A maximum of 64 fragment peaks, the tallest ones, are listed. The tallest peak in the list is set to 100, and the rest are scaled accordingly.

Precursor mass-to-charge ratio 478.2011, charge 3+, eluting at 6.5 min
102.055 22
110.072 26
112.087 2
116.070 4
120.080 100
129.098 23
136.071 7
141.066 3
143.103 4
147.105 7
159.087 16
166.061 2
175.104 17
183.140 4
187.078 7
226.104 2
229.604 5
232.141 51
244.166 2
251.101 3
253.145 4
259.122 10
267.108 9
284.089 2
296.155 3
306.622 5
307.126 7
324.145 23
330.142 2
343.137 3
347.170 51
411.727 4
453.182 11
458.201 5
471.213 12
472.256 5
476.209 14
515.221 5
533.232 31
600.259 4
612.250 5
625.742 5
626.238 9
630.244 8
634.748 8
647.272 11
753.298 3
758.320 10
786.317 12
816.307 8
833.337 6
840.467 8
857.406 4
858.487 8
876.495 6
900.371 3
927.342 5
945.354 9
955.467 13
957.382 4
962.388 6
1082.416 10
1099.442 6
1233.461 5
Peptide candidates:
* FWHEGENGEDGR	0.99
PTMs: none; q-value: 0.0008; Observed mass: 1431.581 Da; Order not shown by the fragments: F1-W2, G5-E6, G11-R12
Assigned peaks: 102.055 immonium E | 110.072 immonium H | 112.087 immonium R-NH3 | 120.080 immonium F | 229.604 y4-H2O 2+ | 232.141 y2 | 267.108 int. HE | 324.145 y6 2+ | 330.142 y3-NH3 | 347.170 y3 | 458.201 y4-H2O | 471.213 b3 | 476.209 y4 | 515.221 y5-H2O | 533.232 y5 | 600.259 b4 | 630.244 y6-NH3 | 634.748 y11-NH3 2+ | 647.272 y6 | 758.320 y7-H2O | 786.317 b6 | 816.307 y8-NH3 | 833.337 y8 | 900.371 b7 | 945.354 y9-NH3 | 957.382 b8 | 962.388 y9 | 1082.416 y10-NH3 | 1099.442 y10

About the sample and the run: The proteins underwent trypsin digestion.